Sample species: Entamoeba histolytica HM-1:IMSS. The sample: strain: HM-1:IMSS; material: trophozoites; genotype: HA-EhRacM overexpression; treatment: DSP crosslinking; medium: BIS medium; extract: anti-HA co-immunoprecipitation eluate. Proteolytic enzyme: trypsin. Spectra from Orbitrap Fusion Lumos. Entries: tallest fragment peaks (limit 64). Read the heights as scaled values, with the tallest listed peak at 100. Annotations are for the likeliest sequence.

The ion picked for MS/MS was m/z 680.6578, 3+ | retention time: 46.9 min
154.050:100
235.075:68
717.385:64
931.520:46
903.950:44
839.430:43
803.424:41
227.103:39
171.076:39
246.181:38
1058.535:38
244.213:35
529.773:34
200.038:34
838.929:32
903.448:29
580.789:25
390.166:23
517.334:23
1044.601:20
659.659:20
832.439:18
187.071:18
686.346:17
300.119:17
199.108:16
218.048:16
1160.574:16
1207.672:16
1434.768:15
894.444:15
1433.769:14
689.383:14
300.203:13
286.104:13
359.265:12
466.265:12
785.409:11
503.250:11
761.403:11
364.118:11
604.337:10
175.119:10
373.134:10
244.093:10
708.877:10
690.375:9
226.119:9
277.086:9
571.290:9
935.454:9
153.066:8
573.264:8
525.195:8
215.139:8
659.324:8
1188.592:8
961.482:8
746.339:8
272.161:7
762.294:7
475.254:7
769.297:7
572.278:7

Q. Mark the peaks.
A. b2-CH4SO 171.076; b2 235.075; EGG internal 244.093; y2 246.181; SAL internal 272.161; b3-CH4SO 300.119; y3 359.265; b3 364.118; EGGE internal 373.134; PEY internal 390.166; y9++ 466.265; PEYI internal 503.250; y5 517.334; y11++ 604.337; precursor-CH4SO+++ 659.324; y7 689.383; y13-NH3++ 708.877; y13++ 717.385; b8-CH4SO 769.297; y8-H2O 785.409; y8 803.424; y16++ 838.929; y16++ iso1 839.430; y17-H2O++ 894.444; y17++ 903.448; y17++ iso1 903.950; y9 931.520; y10 1044.601; y11 1207.672; y13 1433.769; y13 iso1 1434.768

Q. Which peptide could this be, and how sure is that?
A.
1. SM[Oxidation]EGGEPEYIKNGDSALVK | 99%

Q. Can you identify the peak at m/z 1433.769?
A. m/z 1433.769 is identified as y13, representing the last 13 residues (PEYIKNGDSALVK), charge 1+.

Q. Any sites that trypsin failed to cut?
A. Count: 1. Location: after K11.